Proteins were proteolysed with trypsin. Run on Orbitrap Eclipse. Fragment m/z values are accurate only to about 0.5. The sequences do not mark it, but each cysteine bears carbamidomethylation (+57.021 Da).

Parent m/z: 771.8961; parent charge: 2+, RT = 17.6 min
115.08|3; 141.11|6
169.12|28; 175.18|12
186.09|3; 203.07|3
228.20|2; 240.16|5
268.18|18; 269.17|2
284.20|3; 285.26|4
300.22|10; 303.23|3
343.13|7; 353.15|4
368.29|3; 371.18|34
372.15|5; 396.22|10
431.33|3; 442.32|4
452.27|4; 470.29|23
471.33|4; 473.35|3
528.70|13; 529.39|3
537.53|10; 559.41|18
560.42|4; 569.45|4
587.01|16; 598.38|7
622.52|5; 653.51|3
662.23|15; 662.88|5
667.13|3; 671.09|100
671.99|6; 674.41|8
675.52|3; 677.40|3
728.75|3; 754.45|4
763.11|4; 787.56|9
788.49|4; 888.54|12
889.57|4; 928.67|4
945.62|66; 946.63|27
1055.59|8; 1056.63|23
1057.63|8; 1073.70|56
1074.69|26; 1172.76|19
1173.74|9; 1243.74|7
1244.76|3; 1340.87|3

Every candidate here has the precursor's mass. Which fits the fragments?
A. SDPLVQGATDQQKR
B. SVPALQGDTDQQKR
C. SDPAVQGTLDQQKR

Option C.

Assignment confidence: 99%
Matched peaks:
175.18: y1+ or a2+
186.09: b2-NH3+
203.07: b2+
285.26: y2-H2O+
300.22: b3+
303.23: y2+
353.15: b4-H2O+
371.18: b4+
372.15: b4+ iso1
431.33: y3+
442.32: a5+
452.27: b5-H2O+
470.29: b5+
471.33: b5+ iso1
473.35: y8++
537.53: y9++
559.41: y4+
560.42: y4+ iso1
587.01: y10++
598.38: b6+
622.52: y11++
671.09: y12++
674.41: y5+
675.52: y5+ iso1
763.11: prec-H2O++
787.56: y6+
788.49: y6+ iso1
888.54: y7+
889.57: y7+ iso1
945.62: y8+
946.63: y8+ iso1
1055.59: y9-H2O+
1056.63: y9-NH3+
1057.63: y9-NH3+ iso1
1073.70: y9+
1074.69: y9+ iso1
1172.76: y10+
1173.74: y10+ iso1
1243.74: y11+
1244.76: y11+ iso1
1340.87: y12+